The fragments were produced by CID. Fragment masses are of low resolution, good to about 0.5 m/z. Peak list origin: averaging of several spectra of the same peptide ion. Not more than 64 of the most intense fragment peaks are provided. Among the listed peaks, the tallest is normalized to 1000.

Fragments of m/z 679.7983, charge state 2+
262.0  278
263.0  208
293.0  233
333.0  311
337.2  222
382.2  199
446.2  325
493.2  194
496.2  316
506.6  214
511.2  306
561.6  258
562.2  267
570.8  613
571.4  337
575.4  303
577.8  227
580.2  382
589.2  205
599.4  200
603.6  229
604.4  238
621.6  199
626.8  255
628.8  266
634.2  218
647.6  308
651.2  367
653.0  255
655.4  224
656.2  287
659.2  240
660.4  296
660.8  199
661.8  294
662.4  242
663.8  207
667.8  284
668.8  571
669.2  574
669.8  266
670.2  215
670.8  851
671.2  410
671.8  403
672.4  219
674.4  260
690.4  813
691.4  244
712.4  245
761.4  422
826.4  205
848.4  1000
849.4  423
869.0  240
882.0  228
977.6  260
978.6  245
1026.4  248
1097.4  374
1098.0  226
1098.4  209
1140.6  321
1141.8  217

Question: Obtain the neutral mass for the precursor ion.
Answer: 1357.582 Da, calculated as (m/z − 1.00728) × 2.

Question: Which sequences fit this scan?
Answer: SMYESADELASR
How sure: confident, 99%

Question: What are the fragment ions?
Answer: 262.0: y2; 333.0: y3; 382.2: b3; 446.2: y4; 493.2: b4-H2O; 511.2: b4; 570.8: y10^2; 575.4: y5; 580.2: b5-H2O; 651.2: b6-H2O; 669.2: b6; 670.8: prec-H2O^2; 690.4: y6; 691.4: y6+i; 761.4: y7; 848.4: y8; 849.4: y8+i; 977.6: y9; 1026.4: b9; 1097.4: b10; 1140.6: y10

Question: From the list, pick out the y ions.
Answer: y2, y3, y4, y5, y6, y7, y8, y9 and y10.

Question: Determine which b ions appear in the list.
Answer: b3, b4, b6, b9 and b10.

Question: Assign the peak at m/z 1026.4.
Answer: The ion b9 accounts for m/z 1026.4: the first 9 residues (SMYESADEL), charge 1+.